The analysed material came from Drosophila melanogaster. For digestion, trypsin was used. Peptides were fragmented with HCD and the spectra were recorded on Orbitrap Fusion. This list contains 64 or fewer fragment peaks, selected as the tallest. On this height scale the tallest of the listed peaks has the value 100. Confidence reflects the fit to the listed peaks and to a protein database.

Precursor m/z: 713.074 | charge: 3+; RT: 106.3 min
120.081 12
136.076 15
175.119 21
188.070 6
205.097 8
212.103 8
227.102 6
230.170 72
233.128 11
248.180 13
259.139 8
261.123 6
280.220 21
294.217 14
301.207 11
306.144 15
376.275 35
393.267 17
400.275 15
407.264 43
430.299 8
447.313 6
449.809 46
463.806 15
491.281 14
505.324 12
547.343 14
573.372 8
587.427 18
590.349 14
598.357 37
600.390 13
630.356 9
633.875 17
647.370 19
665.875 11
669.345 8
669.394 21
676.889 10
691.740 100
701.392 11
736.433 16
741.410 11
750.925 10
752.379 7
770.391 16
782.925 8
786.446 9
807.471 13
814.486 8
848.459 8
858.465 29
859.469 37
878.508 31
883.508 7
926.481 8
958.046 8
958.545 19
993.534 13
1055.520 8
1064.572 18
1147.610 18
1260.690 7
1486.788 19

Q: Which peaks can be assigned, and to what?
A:
136.076,Imm-Y
175.119,y1
230.170,whole tag
259.139,y2-NH3
294.217,b1 2+
306.144,int. AAY
407.264,b3 2+
463.806,b4 2+
573.372,y5
587.427,b1
630.356,b7 2+
665.875,b8 2+
691.740,precursor-CH4SO 3+
701.392,b9 2+
736.433,y6
782.925,b10 2+
807.471,y7
878.508,y8
993.534,y9
1064.572,y10
1147.610,y11-CH4SO
1260.690,y12-CH4SO
1486.788,y14-CH4SO

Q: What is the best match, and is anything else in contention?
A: [+229.1629]-K[+229.1629]PEIM[+15.9949]ADAAYAILTR - very high, 99%

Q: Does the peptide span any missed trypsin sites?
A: No missed sites.

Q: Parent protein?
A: Hydroxysteroid dehydrogenase-like protein 2 (Hsdl2, Q9VB10), residues 220 to 234.

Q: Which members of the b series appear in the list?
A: b1, b3, b4, b7, b8, b9 and b10.